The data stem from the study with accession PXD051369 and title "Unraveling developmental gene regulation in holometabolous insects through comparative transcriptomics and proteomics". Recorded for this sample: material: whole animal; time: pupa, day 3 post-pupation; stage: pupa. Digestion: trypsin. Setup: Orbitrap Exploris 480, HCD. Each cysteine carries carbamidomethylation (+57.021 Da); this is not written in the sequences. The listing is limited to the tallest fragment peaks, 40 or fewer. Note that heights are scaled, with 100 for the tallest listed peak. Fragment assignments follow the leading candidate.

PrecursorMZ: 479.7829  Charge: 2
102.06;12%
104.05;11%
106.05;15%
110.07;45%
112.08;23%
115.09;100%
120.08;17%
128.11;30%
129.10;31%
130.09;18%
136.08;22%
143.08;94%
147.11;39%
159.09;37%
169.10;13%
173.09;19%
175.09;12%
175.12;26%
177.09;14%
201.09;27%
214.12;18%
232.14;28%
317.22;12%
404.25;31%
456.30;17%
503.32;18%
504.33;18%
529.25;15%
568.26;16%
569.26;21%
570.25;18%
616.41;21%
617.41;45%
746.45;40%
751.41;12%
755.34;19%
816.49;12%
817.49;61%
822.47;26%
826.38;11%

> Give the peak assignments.
102.06: E immonium, 115.09: a(2), 129.10: y(1)-H2O, 130.09: y(1)-NH3, 143.08: b(2), 147.11: y(1), 214.12: b(3), 317.22: y(3), 404.25: y(4), 503.32: y(5), 616.41: y(6), 816.49: y(8)

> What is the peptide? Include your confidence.
1. AAAELVSGIK, probability 99%

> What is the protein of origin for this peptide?
N-acetylneuraminate lyase (A0A8R2R4A2), residues 288 to 297; the same sequence is also encoded elsewhere (other genes: 1).

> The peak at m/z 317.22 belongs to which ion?
Identity of m/z 317.22: y(3) - the last 3 residues (GIK), charge 1+.

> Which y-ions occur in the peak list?
y1, y3, y4, y5, y6 and y8.